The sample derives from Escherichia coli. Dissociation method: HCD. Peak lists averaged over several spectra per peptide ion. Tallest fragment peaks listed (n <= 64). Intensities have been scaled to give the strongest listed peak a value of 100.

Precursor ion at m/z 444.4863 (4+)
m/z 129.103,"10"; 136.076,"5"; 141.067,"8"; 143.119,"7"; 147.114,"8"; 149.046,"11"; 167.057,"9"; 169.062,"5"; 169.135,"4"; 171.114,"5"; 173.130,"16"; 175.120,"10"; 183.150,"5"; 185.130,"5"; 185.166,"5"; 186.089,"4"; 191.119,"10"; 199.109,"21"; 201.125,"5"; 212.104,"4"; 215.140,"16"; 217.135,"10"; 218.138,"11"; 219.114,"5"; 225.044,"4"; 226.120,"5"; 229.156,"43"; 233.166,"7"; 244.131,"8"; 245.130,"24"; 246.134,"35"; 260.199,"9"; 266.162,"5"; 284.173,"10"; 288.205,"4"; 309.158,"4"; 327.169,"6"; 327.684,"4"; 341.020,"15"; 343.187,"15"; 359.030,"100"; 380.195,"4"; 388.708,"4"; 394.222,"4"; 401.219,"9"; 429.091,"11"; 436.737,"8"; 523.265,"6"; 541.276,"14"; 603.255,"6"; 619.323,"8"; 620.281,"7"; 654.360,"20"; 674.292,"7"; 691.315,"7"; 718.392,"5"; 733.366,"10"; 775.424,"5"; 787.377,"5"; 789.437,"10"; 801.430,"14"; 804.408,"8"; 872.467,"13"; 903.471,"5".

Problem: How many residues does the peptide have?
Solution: The peptide has 15 residues.

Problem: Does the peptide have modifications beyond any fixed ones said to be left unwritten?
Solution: The answer is no.

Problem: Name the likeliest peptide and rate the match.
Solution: ANYRDALVAFLEQHK - high, 99%

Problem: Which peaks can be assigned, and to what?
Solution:
129.103  y1-H2O
136.076  imm Y
147.114  y1
169.062  b2-NH3
186.089  b2
266.162  y2-H2O
284.173  y2
327.684  y5++
394.222  y3-H2O
401.219  y6++
436.737  y7++
523.265  y4-H2O
541.276  y4
603.255  b5-NH3
620.281  b5
654.360  y5
674.292  b6-NH3
691.315  b6
787.377  b7-NH3
801.430  y6
804.408  b7
872.467  y7
903.471  b8

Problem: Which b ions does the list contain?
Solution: b2, b5, b6, b7 and b8.

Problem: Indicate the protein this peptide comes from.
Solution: Histidine--tRNA ligase (hisS, P60906), residues 175 to 189.

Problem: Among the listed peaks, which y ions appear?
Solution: y1, y2, y4, y5, y6 and y7.

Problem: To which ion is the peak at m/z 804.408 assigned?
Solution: Peak at m/z 804.408, assigned b7: the first 7 residues (ANYRDAL), charge 1+.